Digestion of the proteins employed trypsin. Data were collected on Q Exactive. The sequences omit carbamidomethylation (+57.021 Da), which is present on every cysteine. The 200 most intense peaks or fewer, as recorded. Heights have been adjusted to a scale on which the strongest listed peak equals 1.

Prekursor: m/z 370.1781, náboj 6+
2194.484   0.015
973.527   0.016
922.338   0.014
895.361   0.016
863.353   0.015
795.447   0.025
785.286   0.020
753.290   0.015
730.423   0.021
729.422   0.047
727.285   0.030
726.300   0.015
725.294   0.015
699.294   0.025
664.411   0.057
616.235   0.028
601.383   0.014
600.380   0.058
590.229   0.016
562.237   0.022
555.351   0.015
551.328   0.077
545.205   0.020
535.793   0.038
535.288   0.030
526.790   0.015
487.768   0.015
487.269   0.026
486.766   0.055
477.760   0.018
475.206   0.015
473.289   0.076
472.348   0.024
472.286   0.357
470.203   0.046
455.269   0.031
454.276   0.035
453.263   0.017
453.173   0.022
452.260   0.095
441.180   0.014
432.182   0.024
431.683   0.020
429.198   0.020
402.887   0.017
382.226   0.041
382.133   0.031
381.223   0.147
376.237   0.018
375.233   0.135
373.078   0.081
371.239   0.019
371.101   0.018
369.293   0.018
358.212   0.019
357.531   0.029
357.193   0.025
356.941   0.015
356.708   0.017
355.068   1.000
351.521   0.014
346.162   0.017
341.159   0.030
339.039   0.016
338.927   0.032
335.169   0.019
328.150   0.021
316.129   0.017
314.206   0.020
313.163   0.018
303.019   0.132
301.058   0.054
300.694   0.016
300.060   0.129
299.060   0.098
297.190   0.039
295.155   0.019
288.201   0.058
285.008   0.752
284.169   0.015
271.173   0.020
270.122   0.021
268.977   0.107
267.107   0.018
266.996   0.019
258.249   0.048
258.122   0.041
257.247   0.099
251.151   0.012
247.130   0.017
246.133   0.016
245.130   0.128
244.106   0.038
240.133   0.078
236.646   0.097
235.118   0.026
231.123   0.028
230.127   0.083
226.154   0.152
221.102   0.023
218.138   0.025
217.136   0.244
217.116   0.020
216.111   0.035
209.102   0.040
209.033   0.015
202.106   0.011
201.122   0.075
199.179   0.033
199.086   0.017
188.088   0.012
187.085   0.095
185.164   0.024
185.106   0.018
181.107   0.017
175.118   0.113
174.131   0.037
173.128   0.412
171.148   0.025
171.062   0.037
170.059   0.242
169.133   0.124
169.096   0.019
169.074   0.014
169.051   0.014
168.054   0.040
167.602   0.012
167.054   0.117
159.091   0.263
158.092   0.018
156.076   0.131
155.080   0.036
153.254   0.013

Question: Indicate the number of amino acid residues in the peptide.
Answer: It has 18 residues.

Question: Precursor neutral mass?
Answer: Taking the proton mass 1.00728 off the m/z and then multiplying by 6 gives 2215.025 Da.

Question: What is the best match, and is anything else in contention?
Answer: AWYDEHAHHPGWEKPSLR
ID confidence: 99%
Runners-up: none found

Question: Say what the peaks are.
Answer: 158.092: y1-NH3, 159.091: immonium W, 175.118: y1, 230.127: a2, 236.646: y4^2, 258.122: b2, 271.173: y2-NH3, 288.201: y2, 300.694: y5^2, 341.159: internal-PGW, 346.162: internal-HAH, 357.193: y9^3, 357.531: y9^3 13C, 375.233: y3, 376.237: y3 13C, 382.133: internal-DEH, 402.887: y10^3, 429.198: internal-HHPG, 453.173: internal-DEHA, 454.276: y4-H2O, 470.203: internal-PGWE, 472.286: y4, 473.289: y4 13C, 475.206: internal-EHAH, 477.760: y8-H2O^2, 486.766: y8^2, 487.269: y8^2 13C, 487.768: y8^2 13C2, 535.288: y9^2, 535.793: y9^2 13C, 600.380: y5, 601.383: y5 13C, 729.422: y6, 730.423: y6 13C

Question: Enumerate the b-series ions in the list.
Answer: b2.

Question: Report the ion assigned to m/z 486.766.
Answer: Assignment for m/z 486.766: y8^2, i.e. the last 8 residues (GWEKPSLR), charge 2+.

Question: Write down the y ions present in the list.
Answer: y1, y2, y3, y4, y5, y6, y8, y9 and y10.